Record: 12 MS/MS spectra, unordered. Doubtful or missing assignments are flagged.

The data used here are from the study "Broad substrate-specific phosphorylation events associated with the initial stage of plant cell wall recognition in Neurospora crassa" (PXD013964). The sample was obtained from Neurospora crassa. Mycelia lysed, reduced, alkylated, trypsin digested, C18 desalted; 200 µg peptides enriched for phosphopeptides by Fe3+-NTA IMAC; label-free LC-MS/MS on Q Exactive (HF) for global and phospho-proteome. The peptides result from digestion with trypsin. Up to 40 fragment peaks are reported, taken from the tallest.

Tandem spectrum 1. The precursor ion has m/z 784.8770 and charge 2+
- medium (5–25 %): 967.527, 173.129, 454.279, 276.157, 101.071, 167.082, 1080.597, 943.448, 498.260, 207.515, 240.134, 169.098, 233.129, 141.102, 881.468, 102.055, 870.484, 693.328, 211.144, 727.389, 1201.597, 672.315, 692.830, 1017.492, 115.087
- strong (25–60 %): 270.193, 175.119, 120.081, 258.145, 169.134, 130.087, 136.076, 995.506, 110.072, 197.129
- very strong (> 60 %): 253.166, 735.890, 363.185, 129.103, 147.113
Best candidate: LRPSPS(ph)FNNLSEK
Estimated probability: 0.95
Calculated monoisotopic mass: 1567.7396 Da; Protein match: SWI5-dependent HO expression protein 3 (NCU09127, Q7S2M1); Observed mass: 1567.739 Da
Assigned peaks: 147.113 [y1], 276.157 [y2], 363.185 [y3], 270.193 [b2], 454.279 [b4], 129.103 [y1-H2O], 130.087 [y1-NH3], 258.145 [y2-H2O], 1017.492 [y9-H3PO4], 1201.597 [y11-H3PO4], 253.166 [b2-NH3], 881.468 [b8-H3PO4], 995.506 [b9-H3PO4], 498.260 [b9-H3PO4++], 735.890 [prec-H3PO4++], 102.055 [E immonium], 120.081 [F immonium]

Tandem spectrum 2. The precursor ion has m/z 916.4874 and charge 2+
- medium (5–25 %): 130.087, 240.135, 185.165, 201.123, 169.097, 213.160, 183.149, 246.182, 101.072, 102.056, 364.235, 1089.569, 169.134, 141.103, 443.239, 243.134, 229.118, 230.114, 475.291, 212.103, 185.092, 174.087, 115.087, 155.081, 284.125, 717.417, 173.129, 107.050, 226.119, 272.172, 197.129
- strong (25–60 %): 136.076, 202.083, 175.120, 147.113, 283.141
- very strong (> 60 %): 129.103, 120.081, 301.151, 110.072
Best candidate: NSVLESEVEKLETQVK
Estimated probability: 0.90
Calculated monoisotopic mass: 1830.9575 Da; Protein match: Tropomyosin (tpm, V5ILA3); Observed mass: 1830.960 Da
Assigned peaks: 147.113 [y1], 246.182 [y2], 475.291 [y4], 717.417 [y6], 202.083 [b2], 301.151 [b3], 129.103 [y1-H2O], 130.087 [y1-NH3], 283.141 [b3-H2O], 284.125 [b3-NH3], 174.087 [a2], 101.072 [Q immonium], 102.056 [E immonium]

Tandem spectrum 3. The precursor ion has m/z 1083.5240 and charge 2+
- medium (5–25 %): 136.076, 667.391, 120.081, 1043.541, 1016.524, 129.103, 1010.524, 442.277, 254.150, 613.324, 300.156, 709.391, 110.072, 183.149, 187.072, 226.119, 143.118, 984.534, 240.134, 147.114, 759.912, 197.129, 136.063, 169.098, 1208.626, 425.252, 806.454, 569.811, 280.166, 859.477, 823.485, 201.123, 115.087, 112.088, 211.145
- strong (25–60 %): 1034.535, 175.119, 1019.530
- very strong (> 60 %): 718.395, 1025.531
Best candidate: EGLYST(ph)PLSWERPQPGLR
Estimated probability: 0.95
Calculated monoisotopic mass: 2165.0307 Da; Protein match: BHLH domain-containing protein (NCU05970, Q7RU12); Observed mass: 2165.033 Da
Assigned peaks: 175.119 [y1], 442.277 [y4], 667.391 [y6], 823.485 [y7], 569.811 [y9++], 613.324 [y10++], 718.395 [y12++], 187.072 [b2], 300.156 [b3], 425.252 [y4-NH3], 806.454 [y7-NH3], 1208.626 [y10-NH3], 709.391 [y12-H2O++], 759.912 [y13-H3PO4++], 1034.535 [prec-H3PO4++], 183.149 [int. PL-CO], 201.123 [int. LS], 211.145 [int. PL], 226.119 [int. PQ], 112.088 [R-NH3 immonium], 136.076 [Y immonium]

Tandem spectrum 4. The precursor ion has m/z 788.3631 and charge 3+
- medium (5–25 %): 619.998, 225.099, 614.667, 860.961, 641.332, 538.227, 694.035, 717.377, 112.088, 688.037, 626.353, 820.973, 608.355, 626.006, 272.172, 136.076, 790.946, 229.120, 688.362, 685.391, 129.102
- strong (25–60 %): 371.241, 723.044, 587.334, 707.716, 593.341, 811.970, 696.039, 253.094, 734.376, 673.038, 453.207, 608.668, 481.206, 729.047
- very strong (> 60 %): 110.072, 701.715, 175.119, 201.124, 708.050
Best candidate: DIDHGM(ox)ISVRPPS(ph)RPAS(ph)PVR
Estimated probability: 0.75
Not ruled out: DIDHGM(ox)IS(ph)VRPPSRPAS(ph)PVR (0.15)
Protein match: DUF8035 domain-containing protein (NCU00627, Q7SI25); Observed mass: 2362.067 Da
Assigned peaks (top candidate): 175.119 [y1], 371.241 [y3], 229.120 [b2], 481.206 [b4], 538.227 [b5], 608.355 [y6-H3PO4], 641.332 [y11-H3PO4++], 201.124 [a2], 453.207 [a4], 110.072 [H immonium], 112.088 [R-NH3 immonium]

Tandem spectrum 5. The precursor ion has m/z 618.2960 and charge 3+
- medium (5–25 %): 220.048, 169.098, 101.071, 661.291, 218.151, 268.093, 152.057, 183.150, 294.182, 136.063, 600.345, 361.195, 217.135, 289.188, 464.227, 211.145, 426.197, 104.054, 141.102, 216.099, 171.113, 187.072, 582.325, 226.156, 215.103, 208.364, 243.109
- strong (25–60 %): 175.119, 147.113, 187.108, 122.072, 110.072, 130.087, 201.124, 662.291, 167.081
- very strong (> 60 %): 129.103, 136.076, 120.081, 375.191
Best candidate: SGYFS(ph)PPATTGIFGSKR
Estimated probability: 0.25
Not ruled out: SGYFSPPATTGIFGS(ph)KR (0.05); SGYFSPPATT(ph)GIFGSKR (0.05); S(ph)GYFSPPATTGIFGSKR (0.05)
Observed mass: 1851.866 Da
Assigned peaks (top candidate): 175.119 [y1], 120.081 [F immonium], 136.076 [Y immonium]

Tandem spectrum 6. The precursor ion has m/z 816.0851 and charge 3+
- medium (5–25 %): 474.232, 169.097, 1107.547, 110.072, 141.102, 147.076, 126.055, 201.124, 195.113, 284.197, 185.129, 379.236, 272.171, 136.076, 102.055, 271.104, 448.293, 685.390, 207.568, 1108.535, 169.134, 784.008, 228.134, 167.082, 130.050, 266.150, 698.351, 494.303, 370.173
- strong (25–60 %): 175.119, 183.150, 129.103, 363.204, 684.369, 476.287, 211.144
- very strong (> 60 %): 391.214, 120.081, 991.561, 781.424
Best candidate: S(ph)NSVQSLPSPPPAIPLPPLPSDR
Estimated probability: 0.30
Not ruled out: SNSVQS(ph)LPSPPPAIPLPPLPSDR (0.25); SNSVQSLPS(ph)PPPAIPLPPLPSDR (0.20); SNS(ph)VQSLPSPPPAIPLPPLPSDR (0.15)
Protein match: Kinesin (NCU06832, V5IR03); Observed mass: 2445.233 Da
Assigned peaks (top candidate): 175.119 [y1], 474.232 [y4], 684.369 [y6], 781.424 [y7], 391.214 [y7++], 991.561 [y9], 685.390 [y13++], 271.104 [b3-H3PO4], 370.173 [b4-H3PO4], 698.351 [b7-H3PO4], 266.150 [int. PPA], 363.204 [int. PPPA], 379.236 [int. PPAI], 476.287 [int. PPPAI]

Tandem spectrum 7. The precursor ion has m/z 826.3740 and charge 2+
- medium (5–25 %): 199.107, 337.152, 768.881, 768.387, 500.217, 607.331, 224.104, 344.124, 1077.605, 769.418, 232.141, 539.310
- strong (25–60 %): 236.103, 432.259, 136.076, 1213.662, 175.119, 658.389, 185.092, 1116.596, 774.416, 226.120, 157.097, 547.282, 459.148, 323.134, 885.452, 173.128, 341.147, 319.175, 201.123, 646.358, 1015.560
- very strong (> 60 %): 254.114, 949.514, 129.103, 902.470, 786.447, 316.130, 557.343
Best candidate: (ac)-S(ph)SYDKYQTPLATR
Estimated probability: 0.45
Not ruled out: (ac)-SS(ph)YDKYQTPLATR (0.45); (ac)-SSY(ph)DKYQTPLATR (0.10)
Protein match: Adenylosuccinate lyase (ad-4, Q7SBI4); Observed mass: 1650.733 Da
Assigned peaks (top candidate): 175.119 [y1], 557.343 [y5], 658.389 [y6], 786.447 [y7], 949.514 [y8], 1077.605 [y9], 539.310 [y9++], 769.418 [y7-NH3], 136.076 [Y immonium]

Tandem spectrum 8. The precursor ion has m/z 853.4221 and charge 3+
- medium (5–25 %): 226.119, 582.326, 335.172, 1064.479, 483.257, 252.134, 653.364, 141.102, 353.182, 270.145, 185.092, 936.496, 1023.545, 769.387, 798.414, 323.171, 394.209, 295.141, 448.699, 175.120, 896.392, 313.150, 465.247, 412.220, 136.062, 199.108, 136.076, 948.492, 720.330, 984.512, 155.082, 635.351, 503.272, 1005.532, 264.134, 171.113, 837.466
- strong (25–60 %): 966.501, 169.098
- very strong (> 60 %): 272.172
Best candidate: PGASVAVAPTTAPATTTPAPTSAST(ph)PR
Estimated probability: 0.60
Not ruled out: PGASVAVAPTTAPATTTPAPTS(ph)ASTPR (0.15); PGASVAVAPTTAPATTTPAPTSAS(ph)TPR (0.10)
Protein match: C2H2 finger domain-containing protein (NCU06503, U9W2T4); Observed mass: 2557.244 Da
Assigned peaks (top candidate): 175.120 [y1], 272.172 [y2], 896.392 [y8], 448.699 [y8++], 1064.479 [y10], 155.082 [b2], 226.119 [b3], 313.150 [b4], 412.220 [b5], 483.257 [b6], 582.326 [b7], 653.364 [b8], 1023.545 [b12], 798.414 [y8-H3PO4], 966.501 [y10-H3PO4], 295.141 [b4-H2O], 394.209 [b5-H2O], 465.247 [b6-H2O], 635.351 [b8-H2O], 1005.532 [b12-H2O], 141.102 [int. AP-CO], 169.098 [int. AP], 171.113 [int. VA], 199.108 [int. PT], 252.134 [int. APT-H2O], 270.145 [int. APT]

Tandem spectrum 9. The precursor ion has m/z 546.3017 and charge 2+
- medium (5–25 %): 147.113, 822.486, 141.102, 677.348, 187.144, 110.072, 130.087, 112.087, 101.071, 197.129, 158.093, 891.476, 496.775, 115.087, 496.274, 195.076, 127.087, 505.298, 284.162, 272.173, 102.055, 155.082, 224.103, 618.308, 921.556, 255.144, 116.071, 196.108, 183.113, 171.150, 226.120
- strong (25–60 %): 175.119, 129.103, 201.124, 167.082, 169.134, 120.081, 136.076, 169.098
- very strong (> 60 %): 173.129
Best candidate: TVTLGDGTTVK
Estimated probability: 0.90
Calculated monoisotopic mass: 1090.5870 Da; Protein match: UDP-galactopyranose mutase (NCU01824, Q1K582); Observed mass: 1090.589 Da
Assigned peaks: 147.113 [y1], 505.298 [y5], 677.348 [y7], 891.476 [y9], 201.124 [b2], 129.103 [y1-H2O], 130.087 [y1-NH3], 183.113 [b2-H2O], 284.162 [b3-H2O], 173.129 [a2]

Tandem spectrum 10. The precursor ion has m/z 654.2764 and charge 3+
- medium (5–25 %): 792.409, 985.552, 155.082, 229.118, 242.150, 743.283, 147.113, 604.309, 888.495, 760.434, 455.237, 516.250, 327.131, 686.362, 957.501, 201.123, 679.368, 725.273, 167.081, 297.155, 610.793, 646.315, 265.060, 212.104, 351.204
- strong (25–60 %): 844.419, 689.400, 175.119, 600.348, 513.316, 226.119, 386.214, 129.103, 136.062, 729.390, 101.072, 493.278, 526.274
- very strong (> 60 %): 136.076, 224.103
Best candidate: T(ph)ASGEEDAYLDESPQLR
Estimated probability: 0.65
Not ruled out: TAS(ph)GEEDAYLDESPQLR (0.25); TASGEEDAY(ph)LDESPQLR (0.05)
Protein match: Myosin type-2 heavy chain 2 (myo2, Q7SF97); Observed mass: 1959.807 Da
Assigned peaks (top candidate): 175.119 [y1], 513.316 [y4], 600.348 [y5], 729.390 [y6], 844.419 [y7], 957.501 [y8], 155.082 [b2-H3PO4], 743.283 [b8-H3PO4], 101.072 [Q immonium], 136.076 [Y immonium]

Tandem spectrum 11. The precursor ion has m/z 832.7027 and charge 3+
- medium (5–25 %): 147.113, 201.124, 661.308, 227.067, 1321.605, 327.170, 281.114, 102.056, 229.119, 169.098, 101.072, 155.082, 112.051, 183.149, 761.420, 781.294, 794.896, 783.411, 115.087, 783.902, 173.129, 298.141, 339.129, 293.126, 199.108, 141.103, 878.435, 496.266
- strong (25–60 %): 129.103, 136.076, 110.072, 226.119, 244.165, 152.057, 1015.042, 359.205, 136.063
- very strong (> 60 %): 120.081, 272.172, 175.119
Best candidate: QSSAQPQT(ph)PGLPMTNSSHAHPSR
Estimated probability: 0.60
Not ruled out: QSS(ph)AQPQTPGLPMTNSSHAHPSR (0.20); QS(ph)SAQPQTPGLPMTNSSHAHPSR (0.15)
Protein match: PHD transcription factor (NCU01238, Q1K818); Observed mass: 2495.086 Da
Assigned peaks (top candidate): 175.119 [y1], 359.205 [y3], 496.266 [y4], 878.435 [y8], 1321.605 [y12], 661.308 [y12++], 794.896 [y15++], 101.072 [a1], 110.072 [H immonium]

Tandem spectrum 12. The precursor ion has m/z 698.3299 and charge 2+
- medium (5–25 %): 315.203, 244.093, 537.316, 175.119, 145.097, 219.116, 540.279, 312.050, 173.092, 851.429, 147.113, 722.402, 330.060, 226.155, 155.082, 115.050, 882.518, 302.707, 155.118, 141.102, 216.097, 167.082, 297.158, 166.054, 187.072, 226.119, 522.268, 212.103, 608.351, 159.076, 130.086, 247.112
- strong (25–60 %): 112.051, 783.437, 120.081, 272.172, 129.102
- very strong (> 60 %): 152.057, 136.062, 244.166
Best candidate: ATGGEVGAS(ph)SALAPK
Estimated probability: 0.50
Not ruled out: ATGGEVGASS(ph)ALAPK (0.40)
Protein match: Large ribosomal subunit protein uL11 (rpl-12, Q9C285); Observed mass: 1394.645 Da
Assigned peaks (top candidate): 147.113 [y1], 244.166 [y2], 315.203 [y3], 173.092 [b2], 129.102 [y1-H2O], 130.086 [y1-NH3], 226.155 [y2-H2O], 783.437 [y9-H3PO4], 882.518 [y10-H3PO4], 155.082 [b2-H2O], 212.103 [b3-H2O], 145.097 [a2], 216.097 [int. TGG], 244.093 [int. GGE]